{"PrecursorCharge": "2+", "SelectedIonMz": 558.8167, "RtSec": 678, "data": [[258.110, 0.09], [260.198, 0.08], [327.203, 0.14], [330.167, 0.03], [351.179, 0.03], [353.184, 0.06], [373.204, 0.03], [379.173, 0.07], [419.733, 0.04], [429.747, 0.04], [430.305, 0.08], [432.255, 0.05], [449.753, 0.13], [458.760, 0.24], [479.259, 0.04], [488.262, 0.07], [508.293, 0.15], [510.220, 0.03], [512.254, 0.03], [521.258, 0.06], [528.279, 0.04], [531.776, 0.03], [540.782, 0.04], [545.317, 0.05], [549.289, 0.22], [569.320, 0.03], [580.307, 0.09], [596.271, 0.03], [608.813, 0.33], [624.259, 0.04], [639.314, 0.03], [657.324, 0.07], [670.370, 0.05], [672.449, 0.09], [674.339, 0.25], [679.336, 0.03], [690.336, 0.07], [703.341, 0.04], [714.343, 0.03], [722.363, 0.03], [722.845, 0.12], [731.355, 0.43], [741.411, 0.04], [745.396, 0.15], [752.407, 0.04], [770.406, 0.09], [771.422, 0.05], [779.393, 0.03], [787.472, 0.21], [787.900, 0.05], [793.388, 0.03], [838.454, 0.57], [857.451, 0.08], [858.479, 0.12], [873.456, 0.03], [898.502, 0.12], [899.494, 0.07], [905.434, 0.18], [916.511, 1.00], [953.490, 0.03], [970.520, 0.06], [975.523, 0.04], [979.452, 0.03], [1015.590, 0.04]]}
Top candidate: TVEDNKGLIK
Chance of being right: 0.99
PTMs: none
Mass error: +0.2 ppm
Intensity explained: 36%
Cleavages seen: 7 of 9
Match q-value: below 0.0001
Observed mass: 1115.619 Da
Peak labels: 916.511 [y8], 458.760 [y8(2+)], 787.472 [y7], 508.293 [y9(2+)], 449.753 [y8-H2O(2+)], 898.502 [y8-H2O], 672.449 [y6], 430.305 [y4], 260.198 [y2], 857.451 [b8], 899.494 [y8-NH3], 970.520 [b9], 1015.590 [y9], 330.167 [b3], 953.490 [b9-NH3]

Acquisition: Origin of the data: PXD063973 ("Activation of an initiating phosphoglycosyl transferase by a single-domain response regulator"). The sample under study is from Myxococcus xanthus DK 1622. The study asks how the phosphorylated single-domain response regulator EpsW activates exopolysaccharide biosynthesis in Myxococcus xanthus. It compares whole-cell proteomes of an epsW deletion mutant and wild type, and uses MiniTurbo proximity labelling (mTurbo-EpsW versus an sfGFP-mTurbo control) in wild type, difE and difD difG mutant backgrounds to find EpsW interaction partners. Recorded for this sample: strain: DK1622 background; material: cells. Proteins were proteolysed with trypsin. MS/MS on Orbitrap Exploris 480, fragmentation by HCD.